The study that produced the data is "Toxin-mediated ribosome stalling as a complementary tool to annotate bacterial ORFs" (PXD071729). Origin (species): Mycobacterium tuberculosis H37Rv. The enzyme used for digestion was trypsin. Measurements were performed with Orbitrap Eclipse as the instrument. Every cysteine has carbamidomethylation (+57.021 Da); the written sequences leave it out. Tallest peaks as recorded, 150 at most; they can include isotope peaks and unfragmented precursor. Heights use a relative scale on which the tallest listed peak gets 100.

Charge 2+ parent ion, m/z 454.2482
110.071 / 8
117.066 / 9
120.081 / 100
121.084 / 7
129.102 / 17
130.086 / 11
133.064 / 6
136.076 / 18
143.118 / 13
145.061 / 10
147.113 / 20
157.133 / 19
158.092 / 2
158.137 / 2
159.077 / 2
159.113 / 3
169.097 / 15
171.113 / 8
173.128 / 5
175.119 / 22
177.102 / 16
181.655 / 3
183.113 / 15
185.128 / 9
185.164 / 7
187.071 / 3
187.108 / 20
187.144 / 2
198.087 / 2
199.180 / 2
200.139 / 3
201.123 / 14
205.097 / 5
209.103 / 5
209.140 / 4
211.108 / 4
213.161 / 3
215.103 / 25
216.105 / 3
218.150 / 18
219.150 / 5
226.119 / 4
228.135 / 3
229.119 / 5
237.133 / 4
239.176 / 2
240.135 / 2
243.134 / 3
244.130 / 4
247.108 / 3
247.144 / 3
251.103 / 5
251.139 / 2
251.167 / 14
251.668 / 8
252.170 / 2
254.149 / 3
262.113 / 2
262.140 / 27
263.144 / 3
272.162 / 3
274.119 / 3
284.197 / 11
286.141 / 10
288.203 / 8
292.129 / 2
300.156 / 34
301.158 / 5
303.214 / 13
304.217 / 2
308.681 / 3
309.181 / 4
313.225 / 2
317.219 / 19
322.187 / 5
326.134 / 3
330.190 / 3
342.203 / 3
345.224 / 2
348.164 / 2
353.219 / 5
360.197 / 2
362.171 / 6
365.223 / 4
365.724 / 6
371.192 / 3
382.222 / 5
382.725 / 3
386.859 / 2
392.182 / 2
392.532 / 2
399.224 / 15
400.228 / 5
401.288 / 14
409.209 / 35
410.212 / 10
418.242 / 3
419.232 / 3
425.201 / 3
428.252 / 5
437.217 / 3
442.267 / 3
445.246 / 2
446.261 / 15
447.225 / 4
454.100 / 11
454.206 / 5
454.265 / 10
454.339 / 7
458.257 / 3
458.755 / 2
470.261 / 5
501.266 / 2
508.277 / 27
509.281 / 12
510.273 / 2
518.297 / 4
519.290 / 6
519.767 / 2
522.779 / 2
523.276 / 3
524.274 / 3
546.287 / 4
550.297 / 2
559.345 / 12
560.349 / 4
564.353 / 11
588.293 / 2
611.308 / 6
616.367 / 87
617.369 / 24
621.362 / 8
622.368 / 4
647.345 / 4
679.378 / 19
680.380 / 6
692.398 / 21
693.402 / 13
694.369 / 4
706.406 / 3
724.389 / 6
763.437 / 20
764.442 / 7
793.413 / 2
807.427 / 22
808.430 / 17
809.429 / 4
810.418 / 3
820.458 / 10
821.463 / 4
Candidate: SGFGLEVAK, probability 0.99
Mods: none
Calculated mass: 906.4811 Da
Precursor error: +0.8 ppm
Backbone bonds with an ion: 8 of 8
Organism: Mycobacterium tuberculosis
Observed mass: 906.482 Da
Marked peaks: 120.081 immonium F, 616.367 y6, 300.156 internal GLE, 617.369 y6 isotope, 147.113 y1, 763.437 y7, 317.219 y3, 218.150 y2, 129.102 y1-H2O, 446.261 y4, 201.123 y2-NH3, 559.345 y5, 130.086 y1-NH3, 820.458 y8, 145.061 b2, 117.066 a2, 764.442 y7 isotope, 121.084 immonium F isotope, 428.252 y4-H2O, 382.222 y7++, 301.158 internal GLE isotope, 560.349 y5 isotope, 821.463 y8 isotope, 447.225 internal FGLE, 200.139 y2-H2O, 274.119 b3-H2O, 342.203 internal LEV, 382.725 y7++ isotope, 445.246 precursor-H2O++, 292.129 b3
Looks chimeric with: VDAIVFDK, 2+, precursor 453.75. Ions: 215.103 b2, 262.140 y2, 286.141 b3, 399.224 b4, 409.209 y3, 508.277 y4, 621.362 y5, 692.398 y6, 807.427 y7